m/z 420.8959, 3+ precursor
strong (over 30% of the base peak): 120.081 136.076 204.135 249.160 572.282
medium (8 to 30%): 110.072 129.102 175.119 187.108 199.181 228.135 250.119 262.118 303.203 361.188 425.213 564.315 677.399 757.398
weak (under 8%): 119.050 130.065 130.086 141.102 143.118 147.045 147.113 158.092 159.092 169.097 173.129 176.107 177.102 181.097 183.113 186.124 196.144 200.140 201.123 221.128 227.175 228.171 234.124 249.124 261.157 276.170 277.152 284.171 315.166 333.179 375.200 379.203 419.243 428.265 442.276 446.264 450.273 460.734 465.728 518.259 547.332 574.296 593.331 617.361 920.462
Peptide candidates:
  LLNYK(cam)FSYR (confidence 90%)
Error: -0.3 ppm; Matched intensity: 42%; Bond coverage: 7 of 8; Protein match: Phospholipase A2 (PLA2G2A, A0A9L0RFD9); Residues: 179-187; Protein's organism: Equus caballus; Order not fixed by the main ion series: S7-Y8
Peak annotations: y1 +R 175.119 | y3 +SY 425.213 | y4 +F 572.282 | y5 +K(cam) 757.398 | y5^2 379.203 | y6 +Y 920.462 | y6^2 460.734 | y8^2 +LN 574.296 | b2 +LL 227.175 | y1-NH3 158.092 | a2 199.181 | int. LN-CO 200.140 | int. LN 228.135 | imm(F) 120.081 | imm(Y) 136.076

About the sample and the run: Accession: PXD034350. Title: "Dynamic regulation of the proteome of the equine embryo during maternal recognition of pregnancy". Sample origin: Equus caballus. The sample: material: embryo (conceptus). Protease used: trypsin. The instrument was Q Exactive HF, and the fragmentation method was HCD.